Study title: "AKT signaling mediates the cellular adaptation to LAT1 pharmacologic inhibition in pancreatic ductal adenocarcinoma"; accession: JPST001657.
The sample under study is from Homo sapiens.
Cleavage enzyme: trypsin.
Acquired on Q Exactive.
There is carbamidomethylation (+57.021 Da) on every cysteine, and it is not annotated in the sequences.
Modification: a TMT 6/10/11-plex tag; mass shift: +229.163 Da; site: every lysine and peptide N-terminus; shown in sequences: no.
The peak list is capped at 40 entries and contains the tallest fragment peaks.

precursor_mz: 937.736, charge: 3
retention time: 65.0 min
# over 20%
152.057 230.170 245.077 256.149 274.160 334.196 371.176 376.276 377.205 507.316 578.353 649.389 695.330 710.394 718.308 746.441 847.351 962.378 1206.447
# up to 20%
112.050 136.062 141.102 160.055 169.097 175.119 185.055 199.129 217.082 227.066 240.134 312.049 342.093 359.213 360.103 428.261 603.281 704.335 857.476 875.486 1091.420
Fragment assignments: 230.170 = tag ion; 240.134 = int(PAA); 342.093 = int(EDD-H2O); 359.213 = b1; 360.103 = int(EDD); 371.176 = int(PAAM); 376.276 = y1; 507.316 = y2; 578.353 = y3; 603.281 = b3; 649.389 = y4; 718.308 = b4; 746.441 = y5; 847.351 = b5; 857.476 = y6-H2O; 875.486 = y6; 962.378 = b6; 1091.420 = b7; 1206.447 = b8
Plausible peptides:
1) EEDDEDEDEDEDEIEPAAMK - confident
Molecular formula: C108[13C]8H177N23[15N]2O53S | Matched intensity: 50% | Bond coverage: 13 of 19 | From protein: Nucleolin (NCL, P19338) | Residues: 157-176 | Protein's organism: Homo sapiens | Measured neutral mass: 2810.186 Da | Specificity: one end was not made by the enzyme | Stretches of unproven order: E2-D3, E9-I14